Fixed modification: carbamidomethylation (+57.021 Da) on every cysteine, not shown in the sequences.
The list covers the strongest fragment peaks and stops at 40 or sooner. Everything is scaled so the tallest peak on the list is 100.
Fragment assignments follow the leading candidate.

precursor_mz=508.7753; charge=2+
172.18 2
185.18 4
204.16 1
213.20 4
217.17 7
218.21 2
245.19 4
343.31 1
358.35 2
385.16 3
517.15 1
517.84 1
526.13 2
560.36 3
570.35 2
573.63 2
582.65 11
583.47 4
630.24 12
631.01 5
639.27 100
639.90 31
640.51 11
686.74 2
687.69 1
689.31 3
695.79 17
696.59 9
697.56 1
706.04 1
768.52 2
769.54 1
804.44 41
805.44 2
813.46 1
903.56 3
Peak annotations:
204.16 y2+
560.36 y5+
689.31 y6+
804.44 y7+
903.56 y8+
213.20 b2+
570.35 b5+
813.46 b7+
185.18 a2+
805.44 y7+ M+1
Candidates: {"IVDELGWGK": "99%"}
Modifications: none; Molecular formula: C47H73N11O14; Calculated monoisotopic mass: 1015.5338 Da; Precursor mass error: +2.2 ppm; Share of listed intensity explained: 21%; Bond coverage: 6 of 8; Source protein: Alpha/beta hydrolase (B9G79_02175, A0A1Z3N4Q2); Residues: 76-84; Protein's organism: Bdellovibrio bacteriovorus; Measured neutral mass: 1015.536 Da

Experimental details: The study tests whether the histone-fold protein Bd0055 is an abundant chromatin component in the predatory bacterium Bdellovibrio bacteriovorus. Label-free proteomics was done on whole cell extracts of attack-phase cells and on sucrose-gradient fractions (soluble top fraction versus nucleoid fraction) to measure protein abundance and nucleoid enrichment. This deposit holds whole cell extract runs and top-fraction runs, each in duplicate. Experimental condition: organism: Bdellovibrio bacteriovorus; material: cells; extract: sucrose gradient top fraction (soluble cytosolic proteins); method: LTQ Orbitrap Velos, CID, 120 min stepped gradient. Proteolysis: trypsin. Frag. method: CID. MS2 resolution: low (0.5 m/z tolerance).